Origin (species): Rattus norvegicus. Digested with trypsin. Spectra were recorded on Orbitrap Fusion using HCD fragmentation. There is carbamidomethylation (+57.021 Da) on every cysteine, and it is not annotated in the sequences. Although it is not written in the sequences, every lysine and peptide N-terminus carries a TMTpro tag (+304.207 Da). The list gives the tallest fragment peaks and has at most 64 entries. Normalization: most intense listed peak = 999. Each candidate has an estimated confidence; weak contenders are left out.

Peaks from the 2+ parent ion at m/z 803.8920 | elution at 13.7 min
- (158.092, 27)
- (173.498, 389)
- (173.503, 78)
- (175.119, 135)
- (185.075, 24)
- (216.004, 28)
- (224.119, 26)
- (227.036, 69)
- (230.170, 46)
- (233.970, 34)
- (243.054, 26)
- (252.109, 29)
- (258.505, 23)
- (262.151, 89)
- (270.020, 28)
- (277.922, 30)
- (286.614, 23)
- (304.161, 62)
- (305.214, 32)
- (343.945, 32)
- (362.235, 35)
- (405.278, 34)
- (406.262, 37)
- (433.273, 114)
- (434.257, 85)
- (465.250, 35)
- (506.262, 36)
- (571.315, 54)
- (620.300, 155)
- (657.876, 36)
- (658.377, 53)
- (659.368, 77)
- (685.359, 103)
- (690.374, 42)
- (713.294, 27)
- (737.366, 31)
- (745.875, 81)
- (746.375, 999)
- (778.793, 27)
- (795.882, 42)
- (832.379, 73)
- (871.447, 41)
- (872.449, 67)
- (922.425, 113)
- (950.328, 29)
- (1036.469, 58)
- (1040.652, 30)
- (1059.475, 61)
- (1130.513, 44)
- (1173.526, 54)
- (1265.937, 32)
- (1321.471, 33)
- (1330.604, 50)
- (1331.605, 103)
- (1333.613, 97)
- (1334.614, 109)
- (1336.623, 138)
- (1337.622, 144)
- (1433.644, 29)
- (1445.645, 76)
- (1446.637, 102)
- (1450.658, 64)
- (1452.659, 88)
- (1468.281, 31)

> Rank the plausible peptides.
  EHNPTQYEER (very strong)

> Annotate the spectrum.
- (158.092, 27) y1-NH3
- (173.498, 389) ?
- (173.503, 78) ?
- (175.119, 135) y1
- (185.075, 24) ?
- (216.004, 28) ?
- (224.119, 26) ?
- (227.036, 69) ?
- (230.170, 46) ?
- (233.970, 34) ?
- (243.054, 26) ?
- (252.109, 29) ?
- (258.505, 23) ?
- (262.151, 89) ?
- (270.020, 28) ?
- (277.922, 30) ?
- (286.614, 23) ?
- (304.161, 62) y2
- (305.214, 32) cleaved tag
- (343.945, 32) ?
- (362.235, 35) ?
- (405.278, 34) ?
- (406.262, 37) a1
- (433.273, 114) ?
- (434.257, 85) b1
- (465.250, 35) ?
- (506.262, 36) b6++
- (571.315, 54) b2
- (620.300, 155) ?
- (657.876, 36) ?
- (658.377, 53) ?
- (659.368, 77) ?
- (685.359, 103) b3
- (690.374, 42) ?
- (713.294, 27) ?
- (737.366, 31) ?
- (745.875, 81) ?
- (746.375, 999) ?
- (778.793, 27) ?
- (795.882, 42) ?
- (832.379, 73) ?
- (871.447, 41) ?
- (872.449, 67) ?
- (922.425, 113) y7
- (950.328, 29) ?
- (1036.469, 58) y8
- (1040.652, 30) ?
- (1059.475, 61) ?
- (1130.513, 44) ?
- (1173.526, 54) y9
- (1265.937, 32) ?
- (1321.471, 33) ?
- (1330.604, 50) ?
- (1331.605, 103) ?
- (1333.613, 97) ?
- (1334.614, 109) ?
- (1336.623, 138) ?
- (1337.622, 144) ?
- (1433.644, 29) ?
- (1445.645, 76) ?
- (1446.637, 102) ?
- (1450.658, 64) ?
- (1452.659, 88) ?
- (1468.281, 31) ?

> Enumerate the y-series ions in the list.
y1, y2, y7, y8 and y9.